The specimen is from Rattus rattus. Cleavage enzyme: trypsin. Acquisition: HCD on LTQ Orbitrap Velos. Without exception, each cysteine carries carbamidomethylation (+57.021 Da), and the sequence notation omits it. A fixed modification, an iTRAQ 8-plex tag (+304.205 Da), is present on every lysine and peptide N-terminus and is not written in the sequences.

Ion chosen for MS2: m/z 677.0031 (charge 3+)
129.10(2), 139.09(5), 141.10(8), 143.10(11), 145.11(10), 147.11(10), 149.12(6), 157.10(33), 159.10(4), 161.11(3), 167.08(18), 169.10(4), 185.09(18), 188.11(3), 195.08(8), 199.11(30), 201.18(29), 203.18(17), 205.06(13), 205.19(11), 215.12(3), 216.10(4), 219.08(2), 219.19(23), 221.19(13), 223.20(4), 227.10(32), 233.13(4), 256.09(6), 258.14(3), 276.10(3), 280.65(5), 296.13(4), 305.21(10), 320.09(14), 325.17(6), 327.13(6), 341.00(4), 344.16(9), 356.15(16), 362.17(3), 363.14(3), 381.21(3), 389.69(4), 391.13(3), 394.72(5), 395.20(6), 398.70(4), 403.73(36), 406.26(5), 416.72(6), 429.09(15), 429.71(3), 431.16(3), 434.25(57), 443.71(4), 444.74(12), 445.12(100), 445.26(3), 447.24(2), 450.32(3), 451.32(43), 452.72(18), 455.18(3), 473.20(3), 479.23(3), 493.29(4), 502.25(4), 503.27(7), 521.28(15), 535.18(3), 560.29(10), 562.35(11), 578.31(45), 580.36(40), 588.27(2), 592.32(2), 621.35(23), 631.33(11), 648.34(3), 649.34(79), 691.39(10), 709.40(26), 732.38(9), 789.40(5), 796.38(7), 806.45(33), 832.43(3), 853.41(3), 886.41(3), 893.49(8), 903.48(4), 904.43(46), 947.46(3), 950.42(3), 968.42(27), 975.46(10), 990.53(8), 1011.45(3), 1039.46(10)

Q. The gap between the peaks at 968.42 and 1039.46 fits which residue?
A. The two peaks differ by 71.04; this matches alanine (A), residue mass 71.04.

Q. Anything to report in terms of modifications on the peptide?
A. Yes. Modification list: oxidation on M5.

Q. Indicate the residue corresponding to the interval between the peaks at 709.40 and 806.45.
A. Observed 97.05, residue mass 97.05, matched to proline (P).

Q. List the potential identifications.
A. ESGAM(+15.99)GDAPSPEEK
Confidence in the match: firm, 99%

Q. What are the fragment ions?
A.
157.10	internal PS-CO
167.08	internal PS-H2O
169.10	internal AP
185.09	internal PS
199.11	internal PE-CO
205.06	internal M(+15.99)G
216.10	internal SGA
219.08	internal AM(+15.99)
227.10	internal PE
276.10	internal GAM(+15.99)
305.21	whole tag
320.09	internal M(+15.99)GD
356.15	internal PEE
363.14	internal SGAM(+15.99)
391.13	internal AM(+15.99)GD
394.72	y4-H2O++
403.73	y4++
406.26	a1+
434.25	b1+
447.24	y5++
451.32	y1+
493.29	a2+
503.27	b2-H2O+
521.28	b2+
560.29	b3-H2O+
562.35	y2-H2O+
578.31	b3+
580.36	y2+
621.35	a4+
631.33	b4-H2O+
649.34	b4+
691.39	y3-H2O+
709.40	y3+
732.38	b5-CH4SO+
789.40	b6-CH4SO+
796.38	b5+
806.45	y4+
893.49	y5+
904.43	b7-CH4SO+
968.42	b7+
975.46	b8-CH4SO+
990.53	y6+
1011.45	a8+
1039.46	b8+

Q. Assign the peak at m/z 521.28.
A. The peak at m/z 521.28 is b2+: the first 2 residues (ES), charge 1+.

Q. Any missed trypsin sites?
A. Count: 0.

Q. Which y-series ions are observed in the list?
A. y1, y2, y3, y4, y5 and y6.

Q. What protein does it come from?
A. Tyrosine--tRNA ligase (Yars1, A0ABK0LT71, Rattus norvegicus), residues 33 to 46.